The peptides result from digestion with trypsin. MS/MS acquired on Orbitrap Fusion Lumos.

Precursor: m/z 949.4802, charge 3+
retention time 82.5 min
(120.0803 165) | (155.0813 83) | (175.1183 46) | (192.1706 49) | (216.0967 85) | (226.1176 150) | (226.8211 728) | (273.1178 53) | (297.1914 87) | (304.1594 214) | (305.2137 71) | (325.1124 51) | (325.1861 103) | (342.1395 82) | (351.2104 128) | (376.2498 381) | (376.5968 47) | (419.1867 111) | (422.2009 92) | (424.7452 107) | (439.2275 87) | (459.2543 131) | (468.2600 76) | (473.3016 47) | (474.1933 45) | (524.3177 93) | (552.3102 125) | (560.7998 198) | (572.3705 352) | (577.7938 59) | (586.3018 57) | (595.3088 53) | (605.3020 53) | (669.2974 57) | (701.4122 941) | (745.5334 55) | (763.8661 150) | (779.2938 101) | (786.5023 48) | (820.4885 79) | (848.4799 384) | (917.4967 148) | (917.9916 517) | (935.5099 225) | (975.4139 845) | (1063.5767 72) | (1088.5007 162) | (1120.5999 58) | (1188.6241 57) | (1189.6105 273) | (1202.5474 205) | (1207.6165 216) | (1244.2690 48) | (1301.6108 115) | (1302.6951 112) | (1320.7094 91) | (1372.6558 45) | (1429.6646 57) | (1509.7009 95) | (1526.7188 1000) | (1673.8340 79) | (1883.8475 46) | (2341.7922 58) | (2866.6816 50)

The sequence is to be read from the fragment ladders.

Precursor: m/z 949.4802; charge: 3+; neutral mass: 2845.419 Da.

y-ion series, C-terminus onward, starting at 19.018 (water plus a proton):
y1 175.1183: +156.1005 = R
y2 304.1594: +129.0411 = E
y3 419.1867: +115.0273 = D
y(n) 779.2938: +360.1071 = a gap that this step does not resolve
y(n) 975.4139: +196.1201 = maybe P + V; order not shown
y(n) 1088.5007: +113.0868 = L/I
y(n) 1202.5474: +114.0467 = N
y(n) 1301.6108: +99.0634 = V
y(n) 1372.6558: +71.0450 = A
y(n) 1429.6646: +57.0088 = G
y(n) 1526.7188: +97.0542 = P
MH+ - last y ion: 1319.71 = a gap that this step does not resolve

Stepping through the b ions from the N-terminus, beginning from a proton (1.007):
b1 376.2498: +375.2425 = A with the terminal +304.21
b2 473.3016: +97.0518 = P
b3 572.3705: +99.0689 = V
b4 701.4122: +129.0417 = E
b5 848.4799: +147.0677 = F
b6 935.5099: +87.0300 = S
b7 1063.5767: +128.0668 = Q
b8 1120.5999: +57.0232 = G
b9 1207.6165: +87.0166 = S
b10 1320.7094: +113.0929 = L/I

From these steps alone: (tmtpro)-APVEFSQGSLPGAVNL{196.1201}{360.1071}DER. Mass does not tell L from I, so L stands for either.

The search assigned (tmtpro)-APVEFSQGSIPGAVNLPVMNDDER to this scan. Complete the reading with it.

- PV: calculated 196.121, observed 196.1201
- MND: calculated 360.110, observed 360.1071
The peptide's calculated mass is 2845.424 Da.

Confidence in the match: 99%
Fragment matches: y1 (175.1183), y2 (304.1594), y3 (419.1867), y6 (779.2938), y8 (975.4139), y9 (1088.5007), y10 (1202.5474), y11 (1301.6108), y12 (1372.6558), y13 (1429.6646), y14 (1526.7188), y14++ (763.8661), b1 (376.2498), b2 (473.3016), b3 (572.3705), b4 (701.4122), b5 (848.4799), b6 (935.5099), b7 (1063.5767), b8 (1120.5999), b9 (1207.6165), b10 (1320.7094), y14-NH3 (1509.7009), b6-H2O (917.4967), b9-H2O (1189.6105), b10-H2O (1302.6951), a5 (820.4885), int PG (155.0813), int SQ (216.0967), int PGA (226.1176), int SQG (273.1178), int NLP (325.1861), int PGAVN (439.2275), int PGAVNL (552.3102), imm F (120.0803), whole tag (305.2137)